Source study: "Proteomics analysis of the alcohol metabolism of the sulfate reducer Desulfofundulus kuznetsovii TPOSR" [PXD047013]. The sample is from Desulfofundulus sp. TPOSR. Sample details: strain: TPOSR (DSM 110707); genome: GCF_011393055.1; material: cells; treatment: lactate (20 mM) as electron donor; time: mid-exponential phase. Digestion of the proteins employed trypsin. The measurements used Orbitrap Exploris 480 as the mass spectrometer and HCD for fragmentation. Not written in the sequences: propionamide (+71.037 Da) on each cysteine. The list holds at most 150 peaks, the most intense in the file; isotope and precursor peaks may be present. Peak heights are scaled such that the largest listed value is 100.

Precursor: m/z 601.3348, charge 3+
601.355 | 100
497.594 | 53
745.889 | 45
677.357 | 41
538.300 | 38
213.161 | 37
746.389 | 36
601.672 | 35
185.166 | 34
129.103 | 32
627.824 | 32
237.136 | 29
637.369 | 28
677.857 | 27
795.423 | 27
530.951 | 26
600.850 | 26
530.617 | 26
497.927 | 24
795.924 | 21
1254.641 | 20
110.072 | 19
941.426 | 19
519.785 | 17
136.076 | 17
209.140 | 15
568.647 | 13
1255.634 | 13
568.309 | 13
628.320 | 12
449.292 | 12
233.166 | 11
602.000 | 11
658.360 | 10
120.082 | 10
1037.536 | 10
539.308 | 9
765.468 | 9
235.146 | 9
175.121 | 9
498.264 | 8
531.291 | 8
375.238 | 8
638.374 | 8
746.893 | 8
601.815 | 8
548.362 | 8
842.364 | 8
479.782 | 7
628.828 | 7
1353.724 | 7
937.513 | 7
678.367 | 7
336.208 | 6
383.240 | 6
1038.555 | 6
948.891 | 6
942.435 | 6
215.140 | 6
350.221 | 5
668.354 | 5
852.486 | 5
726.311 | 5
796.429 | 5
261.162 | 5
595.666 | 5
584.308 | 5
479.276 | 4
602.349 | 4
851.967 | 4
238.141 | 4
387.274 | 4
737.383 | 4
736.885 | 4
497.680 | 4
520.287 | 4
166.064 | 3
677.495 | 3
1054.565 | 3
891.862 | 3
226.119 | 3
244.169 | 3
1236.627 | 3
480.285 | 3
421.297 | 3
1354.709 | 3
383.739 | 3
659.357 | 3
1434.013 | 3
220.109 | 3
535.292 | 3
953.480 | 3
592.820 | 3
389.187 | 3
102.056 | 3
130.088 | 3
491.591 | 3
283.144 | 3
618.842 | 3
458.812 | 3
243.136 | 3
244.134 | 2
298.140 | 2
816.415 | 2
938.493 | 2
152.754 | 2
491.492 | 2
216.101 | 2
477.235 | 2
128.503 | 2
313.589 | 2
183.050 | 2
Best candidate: VLVHVSETGDKVYTVR
Conf.: 99%
Also possible: none close
Modified residues: none
Molecular formula: C80H132N22O25
Calculated monoisotopic mass: 1800.9734 Da
Mass error: +5.1 ppm
Explained intensity: 63%
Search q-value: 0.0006
Protein: Dissimilatory sulfite reductase beta subunit (SAMN02745219_00873, A0A1M6DA33)
Peak annotations: imm E at 102.056; imm H at 110.072; imm Y at 136.076; y1 at 175.121; a2 at 185.166; internal-VH-CO at 209.140; b2 at 213.161; internal-VH at 237.136; internal-VH M+1 at 238.141; internal-VHV at 336.208; internal-LVH at 350.221; y3 at 375.238; y6(2+) at 383.240; y6(2+) M+1 at 383.739; a4 at 421.297; b4 at 449.292; y13(3+) at 497.594; y13(3+) M+1 at 497.927; y13(3+) M+2 at 498.264; y9(2+) at 519.785; y9(2+) M+1 at 520.287; y14(3+) at 530.617; y14(3+) M+1 at 530.951; y14(3+) M+2 at 531.291; y4 at 538.300; y4 M+1 at 539.308; b5 at 548.362; y10(2+) at 584.308; precursor-NH3(3+) at 595.666; y11(2+) at 627.824; y5 at 637.369; y5 M+1 at 638.374; y12-H2O(2+) at 668.354; y12(2+) at 677.357; y12(2+) M+1 at 677.857; y13-H2O(2+) at 736.885; y13-NH3(2+) at 737.383; y13(2+) at 745.889; y13(2+) M+1 at 746.389; y13(2+) M+2 at 746.893; y6 at 765.468; y14(2+) at 795.423; y14(2+) M+1 at 795.924; y14(2+) M+2 at 796.429; y15(2+) at 851.967; y8 at 937.513; b10 at 1037.536; y9 at 1038.555; y11-H2O at 1236.627; y11 at 1254.641; y11 M+1 at 1255.634; y12 at 1353.724